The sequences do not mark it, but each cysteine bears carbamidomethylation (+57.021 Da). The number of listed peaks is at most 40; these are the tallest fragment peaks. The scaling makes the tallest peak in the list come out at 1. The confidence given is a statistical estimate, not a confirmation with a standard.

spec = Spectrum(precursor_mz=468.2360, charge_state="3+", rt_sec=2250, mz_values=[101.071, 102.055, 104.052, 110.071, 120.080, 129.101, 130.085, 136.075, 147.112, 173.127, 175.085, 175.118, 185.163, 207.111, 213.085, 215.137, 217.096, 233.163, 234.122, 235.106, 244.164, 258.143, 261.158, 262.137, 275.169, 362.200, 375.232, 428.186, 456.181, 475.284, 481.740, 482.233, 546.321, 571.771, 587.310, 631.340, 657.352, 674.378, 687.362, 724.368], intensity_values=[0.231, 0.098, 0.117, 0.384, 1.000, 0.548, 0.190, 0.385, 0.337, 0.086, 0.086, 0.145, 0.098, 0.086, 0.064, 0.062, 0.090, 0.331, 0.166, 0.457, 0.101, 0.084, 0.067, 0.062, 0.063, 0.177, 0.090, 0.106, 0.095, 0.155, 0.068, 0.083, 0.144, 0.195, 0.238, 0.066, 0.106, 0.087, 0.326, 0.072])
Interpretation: IFSGSSHPDLSQK
Match probability: 99%
Modified residues: none
Formula: C61H95N17O21
Monoisotopic mass: 1401.6888 Da
Explained intensity: 65%
Cleavages seen: 6 of 12
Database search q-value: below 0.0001
Taxon: Sparus aurata
Order not fixed by the main ion series: I1-F2, S3-H7, P8-D9
Peak assignments: 147.112: y1, 275.169: y2, 362.200: y3, 475.284: y4, 687.362: y6, 571.771: y11++, 261.158: b2, 129.101: y1-H2O, 130.085: y1-NH3, 258.143: y2-NH3, 233.163: a2, 207.111: int(FS-CO), 213.085: int(PD), 217.096: int(FS-H2O), 235.106: int(FS), 101.071: immonium Q, 110.071: immonium H, 120.080: immonium F

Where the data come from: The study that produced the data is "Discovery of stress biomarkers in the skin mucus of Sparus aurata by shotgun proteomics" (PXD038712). Sample origin: Sparus aurata. Conditions of this sample: material: skin mucus; treatment: hypoxia. Digest: trypsin. Tandem mass spectra were obtained on Q Exactive.